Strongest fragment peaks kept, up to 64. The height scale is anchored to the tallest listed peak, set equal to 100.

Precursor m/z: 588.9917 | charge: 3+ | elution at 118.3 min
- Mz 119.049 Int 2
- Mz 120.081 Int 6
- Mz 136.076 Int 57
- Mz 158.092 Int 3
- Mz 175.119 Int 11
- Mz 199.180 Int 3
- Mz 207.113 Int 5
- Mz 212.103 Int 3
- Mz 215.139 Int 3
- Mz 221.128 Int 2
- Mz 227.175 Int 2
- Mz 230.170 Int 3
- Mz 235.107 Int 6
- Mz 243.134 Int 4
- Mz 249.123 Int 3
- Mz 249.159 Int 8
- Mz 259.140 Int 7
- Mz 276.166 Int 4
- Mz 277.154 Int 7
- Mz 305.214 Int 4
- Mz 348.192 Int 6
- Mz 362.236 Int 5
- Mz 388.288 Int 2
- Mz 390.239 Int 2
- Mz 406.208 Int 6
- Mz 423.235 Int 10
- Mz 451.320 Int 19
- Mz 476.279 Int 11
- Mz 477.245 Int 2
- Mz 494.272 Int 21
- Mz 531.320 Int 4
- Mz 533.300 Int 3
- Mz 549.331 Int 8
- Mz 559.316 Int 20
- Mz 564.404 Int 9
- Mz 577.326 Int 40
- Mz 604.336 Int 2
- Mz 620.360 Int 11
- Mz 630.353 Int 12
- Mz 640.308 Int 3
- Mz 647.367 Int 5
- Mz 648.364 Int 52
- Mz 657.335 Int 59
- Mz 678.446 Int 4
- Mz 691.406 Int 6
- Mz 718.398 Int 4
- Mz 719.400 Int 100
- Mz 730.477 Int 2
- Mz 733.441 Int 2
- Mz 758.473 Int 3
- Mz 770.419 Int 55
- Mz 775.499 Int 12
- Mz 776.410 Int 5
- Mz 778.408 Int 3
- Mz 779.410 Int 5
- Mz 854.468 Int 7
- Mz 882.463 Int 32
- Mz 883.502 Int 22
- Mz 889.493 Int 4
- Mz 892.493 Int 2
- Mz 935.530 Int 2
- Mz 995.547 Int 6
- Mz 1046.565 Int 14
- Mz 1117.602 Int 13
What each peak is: 120.08 = imm F, 136.08 = imm Y, 158.09 = y_1-NH3, 175.12 = y_1, 199.18 = LL-CO internal, 207.11 = AY-CO internal, 221.13 = FT-CO internal, 227.18 = LL internal, 235.11 = AY internal, 249.12 = FT internal, 249.16 = YL-CO internal, 259.14 = y_2-NH3, 276.17 = y_2, 277.15 = YL internal, 305.21 = intact tag, 348.19 = AYL internal, 362.24 = b_1, 390.24 = YLL internal, 406.21 = y_3-NH3, 423.24 = y_3, 476.28 = b_2, 477.25 = y_4-NH3, 494.27 = y_4, 549.33 = a_3, 577.33 = b_3, 630.35 = b_4-H2O, 640.31 = y_5-NH3, 648.36 = b_4, 657.34 = y_5, 691.41 = a_5, 719.40 = b_5, 770.42 = y_6, 854.47 = a_6, 882.46 = b_6, 883.50 = y_7, 995.55 = b_7, 1046.57 = y_8, 1117.60 = y_9
Likeliest peptide: (+304.21)-GNTAAYLLYAFTR
Confidence: high, 99%
Runners-up: none in contention
Theoretical neutral mass: 1763.9531 Da
Precursor error: +0.1 ppm
Share of listed intensity explained: 81%
Backbone bonds with an ion: 12 of 12
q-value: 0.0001
Protein match: Arginine--tRNA ligase, cytoplasmic (Rars1, Q9D0I9)
Taxon: Mus musculus
Precursor neutral mass: 1763.953 Da

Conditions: The origin of the sample is Mus musculus. Sample conditions: material: chondrocytes; extract: total protein (unenriched); fraction: 10. Enzyme used for proteolysis: trypsin. Source instrument: Orbitrap Fusion Lumos.